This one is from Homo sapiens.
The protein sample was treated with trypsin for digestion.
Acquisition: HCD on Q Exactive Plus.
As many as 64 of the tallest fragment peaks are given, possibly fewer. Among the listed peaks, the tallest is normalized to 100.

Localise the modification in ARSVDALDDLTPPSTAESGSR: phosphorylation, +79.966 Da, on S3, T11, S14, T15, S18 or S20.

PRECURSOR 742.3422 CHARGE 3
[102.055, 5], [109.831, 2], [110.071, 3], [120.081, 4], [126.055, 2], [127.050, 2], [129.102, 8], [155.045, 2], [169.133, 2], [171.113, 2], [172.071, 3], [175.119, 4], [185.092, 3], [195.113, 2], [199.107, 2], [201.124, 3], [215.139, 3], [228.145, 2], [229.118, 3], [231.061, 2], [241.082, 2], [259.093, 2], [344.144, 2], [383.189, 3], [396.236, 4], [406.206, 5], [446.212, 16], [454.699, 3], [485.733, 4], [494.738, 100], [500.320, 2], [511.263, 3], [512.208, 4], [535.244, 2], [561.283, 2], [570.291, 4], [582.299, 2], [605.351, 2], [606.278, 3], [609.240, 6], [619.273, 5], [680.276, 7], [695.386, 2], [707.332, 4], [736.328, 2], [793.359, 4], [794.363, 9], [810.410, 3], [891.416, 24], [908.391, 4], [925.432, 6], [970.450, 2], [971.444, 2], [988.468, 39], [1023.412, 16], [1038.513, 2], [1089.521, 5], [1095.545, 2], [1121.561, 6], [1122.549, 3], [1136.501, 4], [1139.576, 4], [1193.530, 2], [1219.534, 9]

The fragment evidence, b5 at 609.240, b6 at 680.276 and b9 at 1023.412, agrees with S3 but not with T11. The modification must be on S3, not on S14, to fit y10++ at 494.738, y9 at 891.416 and y10 at 988.468. Take y10++ at 494.738, y9 at 891.416 and y10 at 988.468: this evidence fits S3 and not T15. Answer: S3 (ARS(ph)VDALDDLTPPSTAESGSR).

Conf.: 99%
Peak annotations: immonium E = 102.055, internal-TP-CO = 171.113, y1 = 175.119, internal-PS = 185.092, internal-PP = 195.113, internal-TP = 199.107, internal-LD-CO = 201.124, internal-LT = 215.139, b2 = 228.145, internal-LD = 229.118, internal-DD = 231.061, internal-LDD = 344.144, b4-H3PO4 = 396.236, y4 = 406.206, y9++ = 446.212, b8++ = 454.699, y10-H2O++ = 485.733, y10++ = 494.738, b5-H3PO4 = 511.263, b9++ = 512.208, y5 = 535.244, b11-H3PO4++ = 570.291, b6-H3PO4 = 582.299, y6 = 606.278, b5 = 609.240, b11++ = 619.273, b6 = 680.276, b7-H3PO4 = 695.386, y7 = 707.332, b7 = 793.359, y8 = 794.363, b8-H3PO4 = 810.410, y9 = 891.416, b8 = 908.391, b9-H3PO4 = 925.432, y10-H2O = 970.450, y10-NH3 = 971.444, y10 = 988.468, b9 = 1023.412, b10-H3PO4 = 1038.513, y11 = 1089.521, b10 = 1136.501, b11-H3PO4 = 1139.576, b11-H2O = 1219.534